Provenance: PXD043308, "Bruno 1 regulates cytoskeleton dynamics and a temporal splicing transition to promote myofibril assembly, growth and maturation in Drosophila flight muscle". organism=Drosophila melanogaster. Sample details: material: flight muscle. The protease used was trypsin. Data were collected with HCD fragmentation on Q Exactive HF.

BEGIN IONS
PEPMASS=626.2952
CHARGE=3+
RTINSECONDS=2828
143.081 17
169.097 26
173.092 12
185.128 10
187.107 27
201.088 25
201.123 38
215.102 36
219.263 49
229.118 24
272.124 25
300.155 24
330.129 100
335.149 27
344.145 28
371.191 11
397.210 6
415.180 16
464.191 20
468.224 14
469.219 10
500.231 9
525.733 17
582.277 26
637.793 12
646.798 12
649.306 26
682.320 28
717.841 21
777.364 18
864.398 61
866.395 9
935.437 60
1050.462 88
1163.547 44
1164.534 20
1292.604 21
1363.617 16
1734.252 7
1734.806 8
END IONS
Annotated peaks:
m/z 143.081: internal-AA
m/z 173.092: internal-AE-28
m/z 185.128: internal-LA
m/z 187.107: a2
m/z 201.088: internal-AE
m/z 201.123: internal-DL-28
m/z 215.102: b2
m/z 229.118: internal-DL
m/z 272.124: internal-AAE
m/z 300.155: internal-DLA
m/z 330.129: b3
m/z 335.149: y2
m/z 344.145: internal-DDL
m/z 371.191: internal-DLAA
m/z 415.180: internal-DDLA
m/z 464.191: y3
m/z 468.224: y7^2
m/z 525.733: y8^2
m/z 582.277: y9^2
m/z 637.793: y10-18^2
m/z 646.798: y10^2
m/z 649.306: y4
m/z 682.320: y11^2
m/z 717.841: y12^2
m/z 777.364: y5
m/z 864.398: y6
m/z 935.437: y7
m/z 1050.462: y8
m/z 1163.547: y9
m/z 1292.604: y10
m/z 1363.617: y11
Suggested sequence: VDDLAAELDASQK(cam)EC(cam)R (90%)
Theoretical neutral mass: 1875.8633 Da
Bonds covered: 13 of 15
Measured neutral mass: 1875.864 Da
Order not shown by the fragments: V1-D2, C15-R16